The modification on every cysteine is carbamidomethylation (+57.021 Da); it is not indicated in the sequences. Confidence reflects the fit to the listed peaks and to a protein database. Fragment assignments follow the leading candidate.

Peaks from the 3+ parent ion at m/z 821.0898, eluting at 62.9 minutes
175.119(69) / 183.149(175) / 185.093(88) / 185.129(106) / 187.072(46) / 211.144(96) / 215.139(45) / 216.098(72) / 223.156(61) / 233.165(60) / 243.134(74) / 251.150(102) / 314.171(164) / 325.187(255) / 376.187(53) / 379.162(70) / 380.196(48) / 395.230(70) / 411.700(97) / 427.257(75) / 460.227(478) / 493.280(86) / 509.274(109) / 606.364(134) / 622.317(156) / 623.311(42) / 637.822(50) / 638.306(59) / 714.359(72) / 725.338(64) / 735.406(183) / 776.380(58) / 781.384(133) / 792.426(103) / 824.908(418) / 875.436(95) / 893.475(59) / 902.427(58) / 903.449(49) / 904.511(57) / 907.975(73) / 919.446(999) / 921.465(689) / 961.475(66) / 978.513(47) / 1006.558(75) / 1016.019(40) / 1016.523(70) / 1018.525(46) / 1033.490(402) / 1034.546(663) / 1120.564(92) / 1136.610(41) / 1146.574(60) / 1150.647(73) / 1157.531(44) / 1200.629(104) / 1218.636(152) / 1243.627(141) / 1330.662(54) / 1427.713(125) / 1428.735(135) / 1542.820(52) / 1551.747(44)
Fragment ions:
- y1+, 175.119
- y5+, 638.306
- y6+, 725.338
- y7++, 411.700
- y8+, 919.446
- y8++, 460.227
- y9+, 1033.490
- y10+, 1146.574
- y11+, 1243.627
- y11++, 622.317
- y12+, 1330.662
- y13+, 1427.713
- y13++, 714.359
- b2+, 251.150
- b3+, 380.196
- b4+, 493.280
- b5+, 606.364
- b6+, 735.406
- b7+, 792.426
- b8+, 921.465
- b9+, 1034.546
- b11+, 1218.636
- b14+, 1542.820
- y8-NH3+, 902.427
- b11-H2O+, 1200.629
- a2+, 223.156
- a8+, 893.475
- a9+, 1006.558
- int. LP-CO, 183.149
- int. PS, 185.093
- int. EG, 187.072
- int. LP, 211.144
- int. IE-CO, 215.139
- int. IE, 243.134
- int. PIN, 325.187
- int. LPSP, 395.230
- int. PSPIN, 509.274
- y13+ isotope, 1428.735
Interpretation: HIELLEGELPSPINPPSGCVFR
Reliability: 0.99
Also possible: none
Elemental formula: C110H173N29O33S; Bonds covered: 17 of 21; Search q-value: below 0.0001; Source protein: Murein tripeptide/oligopeptide ABC transporter ATP binding protein OppF (oppF, A0A6L9JNI9); Position in protein: 279-300

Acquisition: The sample originates from Photorhabdus laumondii. Protein digestion was performed with trypsin. Spectrometer: Q Exactive.